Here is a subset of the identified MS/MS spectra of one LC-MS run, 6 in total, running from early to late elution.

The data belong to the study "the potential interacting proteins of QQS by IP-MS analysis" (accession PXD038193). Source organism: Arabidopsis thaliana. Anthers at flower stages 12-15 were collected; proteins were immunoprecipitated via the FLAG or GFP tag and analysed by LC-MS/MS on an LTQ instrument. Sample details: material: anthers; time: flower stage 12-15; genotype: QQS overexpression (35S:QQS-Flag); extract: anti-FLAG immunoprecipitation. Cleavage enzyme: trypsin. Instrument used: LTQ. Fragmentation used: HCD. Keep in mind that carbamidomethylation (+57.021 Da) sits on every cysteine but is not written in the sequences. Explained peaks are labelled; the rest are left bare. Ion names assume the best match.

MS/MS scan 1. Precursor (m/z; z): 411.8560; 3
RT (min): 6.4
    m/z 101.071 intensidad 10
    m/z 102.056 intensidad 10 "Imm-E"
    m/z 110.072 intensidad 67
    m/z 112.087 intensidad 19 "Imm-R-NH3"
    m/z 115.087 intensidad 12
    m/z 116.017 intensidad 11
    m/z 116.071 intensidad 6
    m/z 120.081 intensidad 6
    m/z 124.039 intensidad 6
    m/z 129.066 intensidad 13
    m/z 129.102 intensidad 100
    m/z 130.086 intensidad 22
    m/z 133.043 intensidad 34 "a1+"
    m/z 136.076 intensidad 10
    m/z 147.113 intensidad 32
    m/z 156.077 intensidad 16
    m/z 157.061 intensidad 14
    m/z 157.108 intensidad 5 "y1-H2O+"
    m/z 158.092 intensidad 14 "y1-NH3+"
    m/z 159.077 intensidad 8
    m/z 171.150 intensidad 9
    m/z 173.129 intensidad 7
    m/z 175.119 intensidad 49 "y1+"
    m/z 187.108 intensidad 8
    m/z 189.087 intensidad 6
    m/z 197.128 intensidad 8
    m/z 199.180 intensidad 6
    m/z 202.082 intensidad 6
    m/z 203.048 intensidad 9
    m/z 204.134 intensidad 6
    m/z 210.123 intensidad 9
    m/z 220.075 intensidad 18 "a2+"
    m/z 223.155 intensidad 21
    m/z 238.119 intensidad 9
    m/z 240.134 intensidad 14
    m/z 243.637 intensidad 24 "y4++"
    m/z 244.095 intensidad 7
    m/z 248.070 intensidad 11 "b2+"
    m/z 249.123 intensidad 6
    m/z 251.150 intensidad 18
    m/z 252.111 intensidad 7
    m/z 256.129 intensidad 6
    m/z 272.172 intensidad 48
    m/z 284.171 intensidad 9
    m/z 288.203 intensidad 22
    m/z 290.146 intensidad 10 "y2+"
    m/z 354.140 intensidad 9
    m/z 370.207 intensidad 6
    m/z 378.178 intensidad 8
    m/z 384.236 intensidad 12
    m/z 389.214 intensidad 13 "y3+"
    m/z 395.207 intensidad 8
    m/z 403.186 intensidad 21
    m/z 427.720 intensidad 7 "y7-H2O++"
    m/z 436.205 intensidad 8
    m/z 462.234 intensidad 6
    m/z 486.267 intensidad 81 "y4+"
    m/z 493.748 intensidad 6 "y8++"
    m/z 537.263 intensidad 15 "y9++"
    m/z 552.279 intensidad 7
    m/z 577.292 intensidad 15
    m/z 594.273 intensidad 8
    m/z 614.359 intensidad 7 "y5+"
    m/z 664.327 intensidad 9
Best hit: CSNEEKPVDR (confidence 99%)
Bonds covered: 7 of 9 | Residues the ladder does not order: N3-E5

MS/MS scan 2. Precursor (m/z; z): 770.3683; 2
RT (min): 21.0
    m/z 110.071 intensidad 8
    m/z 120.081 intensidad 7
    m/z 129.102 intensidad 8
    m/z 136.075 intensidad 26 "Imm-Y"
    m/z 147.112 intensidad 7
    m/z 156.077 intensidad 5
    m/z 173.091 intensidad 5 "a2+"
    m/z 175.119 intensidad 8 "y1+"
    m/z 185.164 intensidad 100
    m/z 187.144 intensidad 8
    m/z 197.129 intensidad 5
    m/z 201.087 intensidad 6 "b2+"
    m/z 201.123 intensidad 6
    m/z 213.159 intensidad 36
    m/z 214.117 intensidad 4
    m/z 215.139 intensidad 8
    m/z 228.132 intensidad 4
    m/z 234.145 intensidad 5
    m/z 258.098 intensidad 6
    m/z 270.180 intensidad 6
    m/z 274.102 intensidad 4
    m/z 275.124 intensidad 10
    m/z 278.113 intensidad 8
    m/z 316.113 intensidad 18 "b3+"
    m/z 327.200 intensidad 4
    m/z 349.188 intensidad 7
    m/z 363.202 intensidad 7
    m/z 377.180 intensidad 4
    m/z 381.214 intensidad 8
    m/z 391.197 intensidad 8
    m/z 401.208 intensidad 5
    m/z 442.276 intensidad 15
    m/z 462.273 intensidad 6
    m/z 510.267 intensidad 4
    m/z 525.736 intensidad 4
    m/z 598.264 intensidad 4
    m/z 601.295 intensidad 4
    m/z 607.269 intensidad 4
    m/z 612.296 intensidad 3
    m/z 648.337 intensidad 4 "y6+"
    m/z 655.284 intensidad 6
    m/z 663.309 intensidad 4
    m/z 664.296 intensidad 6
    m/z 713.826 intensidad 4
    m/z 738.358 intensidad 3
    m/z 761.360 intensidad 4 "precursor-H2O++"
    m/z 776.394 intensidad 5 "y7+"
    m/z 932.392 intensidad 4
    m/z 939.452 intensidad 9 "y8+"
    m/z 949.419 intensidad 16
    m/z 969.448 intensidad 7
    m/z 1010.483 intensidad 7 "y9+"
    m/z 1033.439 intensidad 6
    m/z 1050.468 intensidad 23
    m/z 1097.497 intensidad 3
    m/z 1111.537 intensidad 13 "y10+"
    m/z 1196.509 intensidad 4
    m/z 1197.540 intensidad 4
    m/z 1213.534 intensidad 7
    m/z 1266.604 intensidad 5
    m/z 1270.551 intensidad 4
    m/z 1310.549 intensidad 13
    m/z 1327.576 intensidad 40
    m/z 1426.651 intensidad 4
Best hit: AEDITAYQTESGVR (confidence 99%)
Bonds covered: 8 of 13 | Residues the ladder does not order: A1-E2, T9-V13

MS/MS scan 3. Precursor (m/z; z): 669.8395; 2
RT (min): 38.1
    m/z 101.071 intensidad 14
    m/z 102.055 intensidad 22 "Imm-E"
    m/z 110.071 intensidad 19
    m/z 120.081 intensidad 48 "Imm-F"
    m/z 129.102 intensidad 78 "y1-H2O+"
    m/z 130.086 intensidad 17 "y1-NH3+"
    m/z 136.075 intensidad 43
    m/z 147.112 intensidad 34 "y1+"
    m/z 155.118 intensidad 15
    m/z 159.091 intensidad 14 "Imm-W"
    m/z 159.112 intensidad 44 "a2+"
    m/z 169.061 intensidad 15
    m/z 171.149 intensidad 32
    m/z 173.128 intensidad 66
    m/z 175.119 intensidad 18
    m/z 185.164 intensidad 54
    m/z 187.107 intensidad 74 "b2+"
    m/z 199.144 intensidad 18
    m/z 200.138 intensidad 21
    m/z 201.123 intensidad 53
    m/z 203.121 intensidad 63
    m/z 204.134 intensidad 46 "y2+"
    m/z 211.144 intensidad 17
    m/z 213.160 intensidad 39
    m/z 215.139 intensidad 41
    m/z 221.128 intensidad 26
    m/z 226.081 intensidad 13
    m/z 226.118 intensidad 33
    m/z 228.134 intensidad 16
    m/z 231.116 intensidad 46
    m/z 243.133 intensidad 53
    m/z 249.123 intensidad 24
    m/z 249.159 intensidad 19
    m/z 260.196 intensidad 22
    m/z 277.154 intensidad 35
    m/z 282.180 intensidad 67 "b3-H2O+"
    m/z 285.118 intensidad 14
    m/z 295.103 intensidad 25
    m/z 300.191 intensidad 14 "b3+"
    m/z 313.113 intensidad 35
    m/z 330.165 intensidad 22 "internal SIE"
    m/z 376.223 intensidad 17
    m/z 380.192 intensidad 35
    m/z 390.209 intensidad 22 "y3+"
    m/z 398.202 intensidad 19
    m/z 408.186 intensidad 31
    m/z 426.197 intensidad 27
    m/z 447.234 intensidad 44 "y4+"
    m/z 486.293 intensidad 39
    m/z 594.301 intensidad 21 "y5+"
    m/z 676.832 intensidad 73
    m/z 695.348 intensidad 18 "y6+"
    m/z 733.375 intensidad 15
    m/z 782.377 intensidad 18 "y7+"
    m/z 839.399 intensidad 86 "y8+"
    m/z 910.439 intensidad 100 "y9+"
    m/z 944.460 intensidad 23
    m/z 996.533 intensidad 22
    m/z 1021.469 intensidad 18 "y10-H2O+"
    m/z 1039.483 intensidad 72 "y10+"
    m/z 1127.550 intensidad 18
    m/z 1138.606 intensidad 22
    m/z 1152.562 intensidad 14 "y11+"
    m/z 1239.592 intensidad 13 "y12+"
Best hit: VSIEAGSTFGWGK (confidence 99%)
Bonds covered: 12 of 12 | Residues the ladder does not order: none

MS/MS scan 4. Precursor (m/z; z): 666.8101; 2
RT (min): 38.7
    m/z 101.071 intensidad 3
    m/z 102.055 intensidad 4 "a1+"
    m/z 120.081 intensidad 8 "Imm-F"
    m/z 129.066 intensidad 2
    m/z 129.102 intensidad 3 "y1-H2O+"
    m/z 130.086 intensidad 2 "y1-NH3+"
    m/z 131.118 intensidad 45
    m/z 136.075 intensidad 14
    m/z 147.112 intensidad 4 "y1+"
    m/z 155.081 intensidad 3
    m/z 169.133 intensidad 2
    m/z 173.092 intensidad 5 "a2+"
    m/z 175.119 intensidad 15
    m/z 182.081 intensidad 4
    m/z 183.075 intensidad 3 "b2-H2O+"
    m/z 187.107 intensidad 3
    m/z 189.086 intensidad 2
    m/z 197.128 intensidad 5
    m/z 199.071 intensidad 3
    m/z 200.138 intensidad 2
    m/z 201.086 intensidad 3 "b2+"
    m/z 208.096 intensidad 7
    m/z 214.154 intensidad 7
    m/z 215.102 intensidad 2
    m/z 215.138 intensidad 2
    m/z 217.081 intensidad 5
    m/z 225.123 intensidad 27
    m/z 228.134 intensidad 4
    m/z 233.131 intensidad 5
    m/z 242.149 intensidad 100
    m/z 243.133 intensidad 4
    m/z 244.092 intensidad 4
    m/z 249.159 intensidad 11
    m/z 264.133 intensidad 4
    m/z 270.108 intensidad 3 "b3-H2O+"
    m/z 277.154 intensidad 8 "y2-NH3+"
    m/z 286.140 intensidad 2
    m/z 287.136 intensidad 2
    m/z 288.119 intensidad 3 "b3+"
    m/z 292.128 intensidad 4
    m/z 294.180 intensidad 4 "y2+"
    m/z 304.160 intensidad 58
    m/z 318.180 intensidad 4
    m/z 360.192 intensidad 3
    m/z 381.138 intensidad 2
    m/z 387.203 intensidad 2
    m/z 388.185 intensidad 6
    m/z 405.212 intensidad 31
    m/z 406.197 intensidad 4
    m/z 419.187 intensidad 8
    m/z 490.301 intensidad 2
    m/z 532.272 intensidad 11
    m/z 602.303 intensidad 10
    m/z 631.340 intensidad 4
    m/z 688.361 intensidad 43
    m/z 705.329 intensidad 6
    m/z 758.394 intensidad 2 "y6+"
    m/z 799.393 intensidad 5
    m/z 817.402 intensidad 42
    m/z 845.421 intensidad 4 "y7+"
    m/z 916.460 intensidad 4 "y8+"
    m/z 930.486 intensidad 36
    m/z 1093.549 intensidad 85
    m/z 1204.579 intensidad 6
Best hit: EASEASSMFVFK (confidence 90%)
Bonds covered: 7 of 11 | Residues the ladder does not order: E1-A2, S7-V10

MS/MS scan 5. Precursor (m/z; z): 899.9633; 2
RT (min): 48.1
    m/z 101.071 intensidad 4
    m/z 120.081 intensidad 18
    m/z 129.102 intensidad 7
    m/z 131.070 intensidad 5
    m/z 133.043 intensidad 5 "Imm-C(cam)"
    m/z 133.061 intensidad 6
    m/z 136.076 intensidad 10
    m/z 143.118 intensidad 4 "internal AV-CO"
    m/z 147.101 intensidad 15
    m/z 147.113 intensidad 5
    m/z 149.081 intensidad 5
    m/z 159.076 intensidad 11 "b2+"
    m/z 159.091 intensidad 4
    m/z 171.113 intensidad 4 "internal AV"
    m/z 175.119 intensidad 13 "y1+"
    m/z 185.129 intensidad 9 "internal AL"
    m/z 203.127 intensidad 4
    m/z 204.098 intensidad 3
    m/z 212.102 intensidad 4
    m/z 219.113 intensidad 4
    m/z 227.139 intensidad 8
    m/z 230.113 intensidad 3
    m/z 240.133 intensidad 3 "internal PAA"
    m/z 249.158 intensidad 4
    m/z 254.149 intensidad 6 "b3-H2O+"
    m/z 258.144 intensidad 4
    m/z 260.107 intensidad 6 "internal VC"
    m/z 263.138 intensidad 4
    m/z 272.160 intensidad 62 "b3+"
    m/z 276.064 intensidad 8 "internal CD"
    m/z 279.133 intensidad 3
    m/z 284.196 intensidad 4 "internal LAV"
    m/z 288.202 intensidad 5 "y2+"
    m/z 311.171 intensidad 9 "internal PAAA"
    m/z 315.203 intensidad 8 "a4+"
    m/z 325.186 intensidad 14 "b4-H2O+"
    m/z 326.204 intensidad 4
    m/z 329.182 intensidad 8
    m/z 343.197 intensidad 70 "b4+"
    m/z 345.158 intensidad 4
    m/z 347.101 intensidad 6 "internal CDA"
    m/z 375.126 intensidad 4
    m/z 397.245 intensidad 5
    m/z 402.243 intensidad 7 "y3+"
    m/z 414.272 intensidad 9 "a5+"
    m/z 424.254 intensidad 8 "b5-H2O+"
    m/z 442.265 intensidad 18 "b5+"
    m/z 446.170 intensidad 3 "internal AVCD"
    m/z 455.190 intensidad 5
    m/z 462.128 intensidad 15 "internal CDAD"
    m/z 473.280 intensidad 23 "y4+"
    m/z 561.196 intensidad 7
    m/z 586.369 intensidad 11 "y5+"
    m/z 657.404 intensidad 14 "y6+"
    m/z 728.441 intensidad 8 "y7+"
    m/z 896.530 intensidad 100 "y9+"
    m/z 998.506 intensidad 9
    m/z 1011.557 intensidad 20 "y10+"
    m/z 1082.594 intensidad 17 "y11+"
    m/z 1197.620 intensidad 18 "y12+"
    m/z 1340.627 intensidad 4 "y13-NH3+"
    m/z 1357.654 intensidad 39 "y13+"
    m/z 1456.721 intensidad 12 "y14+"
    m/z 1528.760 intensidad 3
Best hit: SALAVCDADPAAAIANIR (confidence 99%)
Bonds covered: 15 of 17 | Residues the ladder does not order: S1-A2, P10-A11

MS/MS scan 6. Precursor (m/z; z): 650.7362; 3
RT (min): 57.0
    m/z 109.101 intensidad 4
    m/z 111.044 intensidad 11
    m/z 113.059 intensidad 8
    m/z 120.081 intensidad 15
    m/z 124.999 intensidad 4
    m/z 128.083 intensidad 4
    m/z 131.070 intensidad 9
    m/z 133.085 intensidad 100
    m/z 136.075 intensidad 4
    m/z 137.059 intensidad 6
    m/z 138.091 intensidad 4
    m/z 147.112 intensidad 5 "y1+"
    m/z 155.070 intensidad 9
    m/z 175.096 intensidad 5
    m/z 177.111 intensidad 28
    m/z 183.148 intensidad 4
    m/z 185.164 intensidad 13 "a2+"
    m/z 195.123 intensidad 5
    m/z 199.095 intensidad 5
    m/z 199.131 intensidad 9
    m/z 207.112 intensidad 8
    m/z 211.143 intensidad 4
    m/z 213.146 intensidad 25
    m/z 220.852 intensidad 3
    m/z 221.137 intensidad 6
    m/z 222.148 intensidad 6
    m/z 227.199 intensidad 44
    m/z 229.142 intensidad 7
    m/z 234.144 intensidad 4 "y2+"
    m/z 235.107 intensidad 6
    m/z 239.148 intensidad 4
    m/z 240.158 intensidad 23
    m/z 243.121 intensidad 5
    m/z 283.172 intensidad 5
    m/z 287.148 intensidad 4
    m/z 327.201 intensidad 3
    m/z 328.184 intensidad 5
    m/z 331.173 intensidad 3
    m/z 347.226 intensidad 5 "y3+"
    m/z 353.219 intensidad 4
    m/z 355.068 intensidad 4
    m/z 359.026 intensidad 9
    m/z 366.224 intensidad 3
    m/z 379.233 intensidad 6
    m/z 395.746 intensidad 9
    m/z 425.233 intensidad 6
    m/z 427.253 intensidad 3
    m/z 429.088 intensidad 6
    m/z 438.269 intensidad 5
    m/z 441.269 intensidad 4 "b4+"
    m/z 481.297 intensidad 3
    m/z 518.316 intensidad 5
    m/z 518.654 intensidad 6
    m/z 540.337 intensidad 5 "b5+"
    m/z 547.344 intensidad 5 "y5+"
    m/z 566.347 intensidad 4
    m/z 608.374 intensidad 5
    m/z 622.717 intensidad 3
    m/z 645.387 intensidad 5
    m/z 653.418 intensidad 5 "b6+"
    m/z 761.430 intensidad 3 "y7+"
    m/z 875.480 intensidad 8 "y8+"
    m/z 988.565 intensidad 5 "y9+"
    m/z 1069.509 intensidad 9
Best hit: VLLDVLPIVLNDVTVLSK (confidence 90%)
Bonds covered: 10 of 17 | Residues the ladder does not order: V1-D4, P7-V9, D12-V13, T14-V15